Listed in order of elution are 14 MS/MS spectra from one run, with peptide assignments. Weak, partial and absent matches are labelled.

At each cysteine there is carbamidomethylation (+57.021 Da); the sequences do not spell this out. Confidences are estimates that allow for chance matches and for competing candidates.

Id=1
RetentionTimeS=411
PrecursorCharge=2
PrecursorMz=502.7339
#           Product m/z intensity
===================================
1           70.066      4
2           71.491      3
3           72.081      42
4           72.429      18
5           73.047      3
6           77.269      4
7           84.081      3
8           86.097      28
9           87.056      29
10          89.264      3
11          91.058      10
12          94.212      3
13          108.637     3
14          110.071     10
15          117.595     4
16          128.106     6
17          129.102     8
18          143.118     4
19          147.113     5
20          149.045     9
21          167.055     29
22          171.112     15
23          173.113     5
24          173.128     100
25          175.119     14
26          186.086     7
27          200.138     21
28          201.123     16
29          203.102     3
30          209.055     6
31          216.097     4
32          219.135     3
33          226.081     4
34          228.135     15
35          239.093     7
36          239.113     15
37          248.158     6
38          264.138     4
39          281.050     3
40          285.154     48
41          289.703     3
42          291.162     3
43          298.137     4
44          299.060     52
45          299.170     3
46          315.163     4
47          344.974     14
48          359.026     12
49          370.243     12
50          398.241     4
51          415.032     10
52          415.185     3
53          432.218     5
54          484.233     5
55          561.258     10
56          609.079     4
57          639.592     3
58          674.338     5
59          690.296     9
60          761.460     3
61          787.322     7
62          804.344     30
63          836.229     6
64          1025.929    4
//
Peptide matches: {"SLNEEQER": "firm, 99%"}
PTMs: none
Precursor error: -3.8 ppm
Precursor neutral mass: 1003.453 Da
Order not fixed by the main ion series: S1-L2, Q6-E7
Assigned peaks:
86.097	imm L/I
87.056	imm N
173.128	a2
175.119	y1
201.123	b2
298.137	b3-17
315.163	b3
415.185	y3-17
432.218	y3
561.258	y4
690.296	y5
787.322	y6-17
804.344	y6

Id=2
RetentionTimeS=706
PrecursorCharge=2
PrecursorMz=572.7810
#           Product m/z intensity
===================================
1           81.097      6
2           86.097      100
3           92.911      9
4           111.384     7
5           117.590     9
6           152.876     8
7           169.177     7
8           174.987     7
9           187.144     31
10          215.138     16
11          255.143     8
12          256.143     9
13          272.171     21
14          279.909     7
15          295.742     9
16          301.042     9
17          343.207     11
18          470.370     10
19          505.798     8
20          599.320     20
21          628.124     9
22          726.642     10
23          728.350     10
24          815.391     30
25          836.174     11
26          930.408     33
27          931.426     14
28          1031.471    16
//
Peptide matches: {"ITDSEQQAPR": "firm, 99%"}
PTMs: none
Precursor error: -4.0 ppm
Precursor neutral mass: 1143.547 Da
Order not fixed by the main ion series: S4-E5, P9-R10
Assigned peaks:
86.097	imm L/I
187.144	a2
215.138	b2
255.143	y2-17
272.171	y2
343.207	y3
599.320	y5
815.391	y7
1031.471	y9

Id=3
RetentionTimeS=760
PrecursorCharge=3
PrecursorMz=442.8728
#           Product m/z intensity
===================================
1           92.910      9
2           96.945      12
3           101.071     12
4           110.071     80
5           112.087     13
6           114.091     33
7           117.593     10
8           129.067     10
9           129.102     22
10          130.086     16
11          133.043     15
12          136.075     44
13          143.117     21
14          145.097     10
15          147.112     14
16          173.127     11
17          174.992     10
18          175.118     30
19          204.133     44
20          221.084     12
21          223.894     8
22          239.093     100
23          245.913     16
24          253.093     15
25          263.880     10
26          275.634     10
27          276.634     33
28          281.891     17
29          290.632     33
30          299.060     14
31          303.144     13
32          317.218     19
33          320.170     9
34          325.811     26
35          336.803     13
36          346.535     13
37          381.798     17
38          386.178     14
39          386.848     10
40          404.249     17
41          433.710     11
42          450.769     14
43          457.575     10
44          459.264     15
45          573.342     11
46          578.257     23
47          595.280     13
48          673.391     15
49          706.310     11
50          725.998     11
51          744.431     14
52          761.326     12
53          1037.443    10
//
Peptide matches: {"YREEQGCSLGK": "firm, 99%"}
PTMs: only the fixed ones
Precursor error: -5.1 ppm
Precursor neutral mass: 1325.597 Da
Order not fixed by the main ion series: Y1-R2, G6-C7
Assigned peaks:
101.071	imm Q
112.087	imm R-17
129.102	y1-18
130.086	y1-17
133.043	imm C(cam)
136.075	imm Y
147.112	y1
204.133	y2
303.144	b2-17
317.218	y3
320.170	b2
404.249	y4
578.257	b4
706.310	b5
Probably co-isolated: RNDGHATINGLR [z=3] - y1 175.118, b3 386.178, y4 459.264, y6 673.391, y7 744.431

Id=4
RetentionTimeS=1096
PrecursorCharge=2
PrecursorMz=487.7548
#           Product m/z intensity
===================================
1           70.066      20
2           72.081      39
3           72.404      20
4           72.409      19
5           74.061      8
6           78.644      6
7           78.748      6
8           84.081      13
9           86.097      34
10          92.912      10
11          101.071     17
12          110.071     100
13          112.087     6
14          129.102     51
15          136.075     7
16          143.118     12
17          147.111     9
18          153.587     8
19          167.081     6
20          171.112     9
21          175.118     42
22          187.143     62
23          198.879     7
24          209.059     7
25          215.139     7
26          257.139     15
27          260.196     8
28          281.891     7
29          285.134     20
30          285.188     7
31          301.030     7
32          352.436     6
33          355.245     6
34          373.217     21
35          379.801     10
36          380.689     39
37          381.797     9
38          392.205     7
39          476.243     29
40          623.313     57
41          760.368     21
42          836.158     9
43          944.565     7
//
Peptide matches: {"TLHFATER": "firm, 99%"}
PTMs: none
Precursor error: -3.2 ppm
Precursor neutral mass: 973.495 Da
Order not fixed by the main ion series: T1-L2, A5-E7
Assigned peaks:
74.061	a1
86.097	imm L/I
110.071	imm H
112.087	imm R-17
175.118	y1
187.143	a2
215.139	b2
257.139	internal HF-28
285.134	internal HF
380.689	y6^2+
476.243	y4
623.313	y5
760.368	y6

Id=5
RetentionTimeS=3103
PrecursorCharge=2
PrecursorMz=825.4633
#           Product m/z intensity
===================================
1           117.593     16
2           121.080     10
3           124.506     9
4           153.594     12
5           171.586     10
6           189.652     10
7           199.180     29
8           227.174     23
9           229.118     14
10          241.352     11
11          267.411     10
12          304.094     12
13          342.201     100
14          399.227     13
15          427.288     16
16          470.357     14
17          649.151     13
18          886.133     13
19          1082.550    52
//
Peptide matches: {"ILDLLGIDKDQAHAK": "tentative, 60%"}
Precursor neutral mass: 1648.912 Da
Assigned peaks:
199.180	a2
227.174	b2
229.118	internal LD
342.201	b3
399.227	internal DLLG
1082.550	y10

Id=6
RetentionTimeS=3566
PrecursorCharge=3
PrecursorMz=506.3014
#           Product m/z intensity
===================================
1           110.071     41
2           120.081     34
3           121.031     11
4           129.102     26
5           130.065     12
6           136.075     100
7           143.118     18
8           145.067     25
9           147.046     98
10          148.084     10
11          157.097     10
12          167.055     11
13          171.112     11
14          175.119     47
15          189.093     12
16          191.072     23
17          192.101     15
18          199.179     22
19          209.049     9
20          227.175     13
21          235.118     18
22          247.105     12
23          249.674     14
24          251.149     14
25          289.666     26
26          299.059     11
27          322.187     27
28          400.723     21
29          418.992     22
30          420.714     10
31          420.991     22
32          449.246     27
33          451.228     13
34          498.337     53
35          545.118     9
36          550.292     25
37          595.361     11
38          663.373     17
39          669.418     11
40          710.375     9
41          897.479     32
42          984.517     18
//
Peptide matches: {"ILIHLNNSNPLLR": "good, 90%"}
PTMs: none
Precursor error: -4.1 ppm
Precursor neutral mass: 1515.882 Da
Order not fixed by the main ion series: I3-N9, P10-L12
Assigned peaks:
110.071	imm H
175.119	y1
199.179	a2
227.175	b2
249.674	y4^2+
498.337	y4
550.292	b10-17^2+
595.361	y5-17
663.373	b12-17^2+

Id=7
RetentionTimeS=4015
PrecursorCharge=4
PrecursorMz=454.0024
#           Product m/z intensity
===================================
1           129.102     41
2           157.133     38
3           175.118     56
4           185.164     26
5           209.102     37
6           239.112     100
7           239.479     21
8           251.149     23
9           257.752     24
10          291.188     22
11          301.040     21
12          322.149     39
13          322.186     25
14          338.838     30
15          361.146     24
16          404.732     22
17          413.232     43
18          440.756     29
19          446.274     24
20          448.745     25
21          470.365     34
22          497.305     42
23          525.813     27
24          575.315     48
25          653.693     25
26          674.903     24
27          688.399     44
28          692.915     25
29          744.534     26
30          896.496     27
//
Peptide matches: {"LKQFSEAIAHLTEAVR": "good, 90%"}
PTMs: none
Precursor error: -4.9 ppm
Precursor neutral mass: 1811.980 Da
Order not fixed by the main ion series: L1-I8, T12-V15
Assigned peaks:
175.118	y1
322.186	internal IAH
413.232	y7^2+
448.745	y8^2+
575.315	y5
688.399	y6
896.496	y8

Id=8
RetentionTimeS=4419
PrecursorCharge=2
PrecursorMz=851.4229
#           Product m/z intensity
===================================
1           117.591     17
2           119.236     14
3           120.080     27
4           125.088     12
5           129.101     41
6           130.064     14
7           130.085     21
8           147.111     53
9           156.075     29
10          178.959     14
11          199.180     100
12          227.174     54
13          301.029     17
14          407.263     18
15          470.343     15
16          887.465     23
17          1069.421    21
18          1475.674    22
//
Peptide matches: {"IIVDENMHDIDFLK": "good, 90%"}
PTMs: none
Precursor error: -7.7 ppm
Precursor neutral mass: 1700.831 Da
Order not fixed by the main ion series: V3-M7, H8-D11, F12-L13
Assigned peaks:
120.080	imm F
129.101	y1-18
130.085	y1-17
147.111	y1
199.180	a2
227.174	b2
407.263	y3
887.465	y7
1475.674	y12

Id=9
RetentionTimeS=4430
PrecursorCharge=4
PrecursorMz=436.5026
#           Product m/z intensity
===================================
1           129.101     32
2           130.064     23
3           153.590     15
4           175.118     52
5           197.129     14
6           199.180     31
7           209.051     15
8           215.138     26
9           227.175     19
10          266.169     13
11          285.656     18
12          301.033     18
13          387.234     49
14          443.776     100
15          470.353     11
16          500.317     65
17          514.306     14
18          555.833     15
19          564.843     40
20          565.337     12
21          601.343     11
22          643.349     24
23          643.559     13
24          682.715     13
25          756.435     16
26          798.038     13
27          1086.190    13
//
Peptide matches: {"MKLNGAEILLESLRR": "good, 90%"}
PTMs: none
Precursor error: -3.4 ppm
Precursor neutral mass: 1741.981 Da
Order not fixed by the main ion series: M1-A6, L10-E11, S12-R14
Assigned peaks:
175.118	y1
199.180	internal IL-28
227.175	internal IL
266.169	y4^2+
387.234	y6^2+
443.776	y7^2+
500.317	y8^2+
514.306	y4-17
555.833	y9-18^2+
564.843	y9^2+
643.349	y5-17
756.435	y6-17

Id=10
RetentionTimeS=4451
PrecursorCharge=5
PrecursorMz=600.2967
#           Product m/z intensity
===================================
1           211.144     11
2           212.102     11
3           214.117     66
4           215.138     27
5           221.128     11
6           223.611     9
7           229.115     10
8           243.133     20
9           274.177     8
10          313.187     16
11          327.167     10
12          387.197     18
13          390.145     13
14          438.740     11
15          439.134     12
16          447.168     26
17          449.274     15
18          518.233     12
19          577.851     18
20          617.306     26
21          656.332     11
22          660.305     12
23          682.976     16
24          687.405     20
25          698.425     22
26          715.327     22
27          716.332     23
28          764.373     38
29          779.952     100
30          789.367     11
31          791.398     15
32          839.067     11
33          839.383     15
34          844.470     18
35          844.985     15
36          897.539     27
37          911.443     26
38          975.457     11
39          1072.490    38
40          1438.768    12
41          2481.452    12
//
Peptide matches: {"AVVNVWGKPPYHHSEFTHFFVMPDR": "good, 90%"}
PTMs: none
Precursor error: -2.4 ppm
Precursor neutral mass: 2996.447 Da
Order not fixed by the main ion series: A1-V5, W6-K8, P10-H18, P23-R25
Assigned peaks:
313.187	internal VVN
387.197	y3
518.233	y4
617.306	y5
682.976	y16^3+
715.327	y17^3+
764.373	y6
839.067	y20^3+
911.443	y7
1072.490	y17^2+

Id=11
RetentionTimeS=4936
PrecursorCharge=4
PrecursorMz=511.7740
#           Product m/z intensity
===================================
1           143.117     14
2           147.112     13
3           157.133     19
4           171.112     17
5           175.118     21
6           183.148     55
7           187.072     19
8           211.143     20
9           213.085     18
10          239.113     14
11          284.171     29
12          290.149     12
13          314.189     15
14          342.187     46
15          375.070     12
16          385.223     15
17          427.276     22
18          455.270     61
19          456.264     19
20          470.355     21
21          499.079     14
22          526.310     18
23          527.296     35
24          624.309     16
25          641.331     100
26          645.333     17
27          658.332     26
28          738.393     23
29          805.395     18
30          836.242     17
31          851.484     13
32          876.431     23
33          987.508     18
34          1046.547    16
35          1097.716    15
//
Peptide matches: {"RGQIADPIFGLAFMAATHK": "firm, 99%"}
PTMs: none
Precursor error: -2.7 ppm
Precursor neutral mass: 2043.067 Da
Order not fixed by the main ion series: R1-Q3, G10-L11
Assigned peaks:
143.117	internal GL-28
147.112	y1
171.112	internal GL
183.148	internal PI-28
187.072	internal AD
211.143	internal PI
213.085	internal DP
239.113	internal TH
284.171	y2
314.189	a3
342.187	b3
385.223	y3
427.276	a4
455.270	b4
456.264	y4
526.310	b5
527.296	y5
624.309	b6-17
641.331	b6
645.333	y12-17^2+
658.332	y6
738.393	b7
805.395	y7
851.484	b8
876.431	y8
1046.547	y10

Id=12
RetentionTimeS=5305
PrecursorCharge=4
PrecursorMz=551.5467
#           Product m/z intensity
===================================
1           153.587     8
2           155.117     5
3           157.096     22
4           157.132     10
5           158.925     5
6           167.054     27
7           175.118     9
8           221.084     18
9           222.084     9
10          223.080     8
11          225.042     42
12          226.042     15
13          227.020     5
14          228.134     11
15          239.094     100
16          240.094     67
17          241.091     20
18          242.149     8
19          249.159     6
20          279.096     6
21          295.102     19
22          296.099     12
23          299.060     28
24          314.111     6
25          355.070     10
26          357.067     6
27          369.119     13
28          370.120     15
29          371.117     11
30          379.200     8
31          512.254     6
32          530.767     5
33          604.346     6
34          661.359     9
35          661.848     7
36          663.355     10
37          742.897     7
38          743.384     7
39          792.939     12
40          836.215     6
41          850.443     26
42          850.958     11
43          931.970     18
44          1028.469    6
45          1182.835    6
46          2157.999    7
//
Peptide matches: {"VGALYDLLRPFASHGLNMTK": "good, 90%"}
PTMs: none
Precursor error: -1.9 ppm
Precursor neutral mass: 2202.158 Da
Order not fixed by the main ion series: V1-G2, L7-H14, G15-N17, M18-K20
Assigned peaks:
157.096	b2
228.134	b3
379.200	y3
663.355	y6
792.939	y14^2+
850.443	y15^2+
931.970	y16^2+

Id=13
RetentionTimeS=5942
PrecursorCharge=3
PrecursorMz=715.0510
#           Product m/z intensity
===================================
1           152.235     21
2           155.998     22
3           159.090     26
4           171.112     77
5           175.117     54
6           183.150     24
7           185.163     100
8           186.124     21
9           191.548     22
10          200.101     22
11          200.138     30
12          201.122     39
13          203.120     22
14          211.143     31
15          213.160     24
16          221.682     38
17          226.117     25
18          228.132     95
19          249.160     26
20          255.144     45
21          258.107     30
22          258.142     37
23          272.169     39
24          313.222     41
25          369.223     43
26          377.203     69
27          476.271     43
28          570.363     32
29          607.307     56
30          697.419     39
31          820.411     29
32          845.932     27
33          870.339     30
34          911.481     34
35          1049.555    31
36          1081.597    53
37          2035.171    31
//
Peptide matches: {"GLGLINRLEDIENVMVTEK": "good, 90%"}
PTMs: none
Precursor error: -2.0 ppm
Precursor neutral mass: 2142.131 Da
Order not fixed by the main ion series: G1-L2, L4-D10, I11-E12, N13-V14, T17-K19
Assigned peaks:
171.112	b2
200.138	a3
228.132	b3
258.142	y2-18
377.203	y3
476.271	y4
607.307	y5
820.411	y7
1081.597	b10

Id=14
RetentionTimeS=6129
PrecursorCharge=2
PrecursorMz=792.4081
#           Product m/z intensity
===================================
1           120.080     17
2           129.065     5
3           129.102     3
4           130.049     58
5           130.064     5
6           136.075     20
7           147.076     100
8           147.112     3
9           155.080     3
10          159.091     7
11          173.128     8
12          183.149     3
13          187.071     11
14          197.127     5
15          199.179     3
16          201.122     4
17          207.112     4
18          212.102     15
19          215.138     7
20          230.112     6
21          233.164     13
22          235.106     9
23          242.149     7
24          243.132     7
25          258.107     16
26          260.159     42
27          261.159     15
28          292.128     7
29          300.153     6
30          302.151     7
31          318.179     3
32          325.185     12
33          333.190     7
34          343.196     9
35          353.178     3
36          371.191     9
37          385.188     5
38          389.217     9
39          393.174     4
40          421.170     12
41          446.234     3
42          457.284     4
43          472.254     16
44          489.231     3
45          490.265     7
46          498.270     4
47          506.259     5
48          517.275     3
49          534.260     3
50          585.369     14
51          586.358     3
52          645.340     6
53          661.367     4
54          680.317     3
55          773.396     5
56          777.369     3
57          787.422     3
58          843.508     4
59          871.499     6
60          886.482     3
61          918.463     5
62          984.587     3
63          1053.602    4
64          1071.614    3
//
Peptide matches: {"FLQTIMGIYAGEIQ": "good, 90%"}
PTMs: none
Precursor error: -3.1 ppm
Precursor neutral mass: 1582.802 Da
Order not fixed by the main ion series: F1-L2, I5-I8, Y9-E12
Assigned peaks:
120.080	imm F
129.065	y1-18
130.049	y1-17
136.075	imm Y
147.076	y1
187.071	internal GE
197.127	internal TI-18
207.112	internal YA-28
212.102	internal QT-18
215.138	internal TI
230.112	internal QT
233.164	a2
235.106	internal YA
242.149	y2-18
243.132	y2-17
258.107	internal AGE
260.159	y2
261.159	b2
292.128	internal YAG
300.153	internal GEI
302.151	internal IMG
325.185	internal LQT-18
343.196	internal LQT
371.191	y3-18
389.217	b3
421.170	internal YAGE
472.254	b4-18
490.265	b4
680.317	y6
773.396	b7-18
886.482	b8-18

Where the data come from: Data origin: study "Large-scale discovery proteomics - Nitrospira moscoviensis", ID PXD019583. Derived from Nitrospira moscoviensis. Protein digestion was performed with trypsin. Source instrument: Q Exactive.